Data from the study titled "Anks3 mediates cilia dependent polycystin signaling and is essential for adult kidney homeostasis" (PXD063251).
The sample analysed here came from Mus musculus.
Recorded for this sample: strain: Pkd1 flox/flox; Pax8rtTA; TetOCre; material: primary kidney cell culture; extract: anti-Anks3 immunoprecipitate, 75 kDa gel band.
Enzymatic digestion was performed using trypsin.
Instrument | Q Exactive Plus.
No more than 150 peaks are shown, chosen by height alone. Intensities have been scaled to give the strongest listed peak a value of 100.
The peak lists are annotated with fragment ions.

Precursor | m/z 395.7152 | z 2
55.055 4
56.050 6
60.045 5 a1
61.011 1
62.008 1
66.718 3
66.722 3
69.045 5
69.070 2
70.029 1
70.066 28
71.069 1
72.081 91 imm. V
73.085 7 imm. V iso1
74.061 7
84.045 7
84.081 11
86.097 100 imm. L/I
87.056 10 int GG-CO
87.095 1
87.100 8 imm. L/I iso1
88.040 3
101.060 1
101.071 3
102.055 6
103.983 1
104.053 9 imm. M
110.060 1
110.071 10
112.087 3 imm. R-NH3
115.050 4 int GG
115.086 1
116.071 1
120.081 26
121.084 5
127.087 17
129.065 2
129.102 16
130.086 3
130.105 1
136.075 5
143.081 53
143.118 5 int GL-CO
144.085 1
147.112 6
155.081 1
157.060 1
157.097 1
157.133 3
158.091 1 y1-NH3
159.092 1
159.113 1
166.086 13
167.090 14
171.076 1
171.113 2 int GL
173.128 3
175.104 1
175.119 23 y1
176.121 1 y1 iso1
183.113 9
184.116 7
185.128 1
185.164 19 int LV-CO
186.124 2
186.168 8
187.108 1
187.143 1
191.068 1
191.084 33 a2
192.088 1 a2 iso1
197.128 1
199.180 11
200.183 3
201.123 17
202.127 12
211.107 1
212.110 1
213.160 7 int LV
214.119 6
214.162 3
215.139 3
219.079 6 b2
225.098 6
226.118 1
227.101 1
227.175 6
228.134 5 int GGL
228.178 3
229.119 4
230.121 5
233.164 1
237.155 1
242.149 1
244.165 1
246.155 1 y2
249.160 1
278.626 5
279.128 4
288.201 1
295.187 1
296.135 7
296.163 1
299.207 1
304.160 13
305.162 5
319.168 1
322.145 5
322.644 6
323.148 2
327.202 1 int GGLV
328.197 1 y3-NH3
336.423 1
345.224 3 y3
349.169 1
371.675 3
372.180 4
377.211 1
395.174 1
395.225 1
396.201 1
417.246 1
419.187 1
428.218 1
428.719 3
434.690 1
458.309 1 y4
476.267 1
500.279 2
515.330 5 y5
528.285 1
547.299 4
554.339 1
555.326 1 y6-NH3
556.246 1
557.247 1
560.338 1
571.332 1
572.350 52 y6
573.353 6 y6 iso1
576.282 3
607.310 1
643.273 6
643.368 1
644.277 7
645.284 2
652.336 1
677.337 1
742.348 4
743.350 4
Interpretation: SMGGLVAR
Assignment confidence: high, 90%
Competing matches: none found
Formula: C32H59N11O10S | Monoisotopic mass: 789.4167 Da | Precursor error: -1.1 ppm | Bond coverage: 6 of 7 | Source protein: GPI inositol-deacylase (Pgap1, Q3UUQ7) | Location: 174-181 | Cleavage: one end was not made by the enzyme | Order not fixed by the main ion series: S1-M2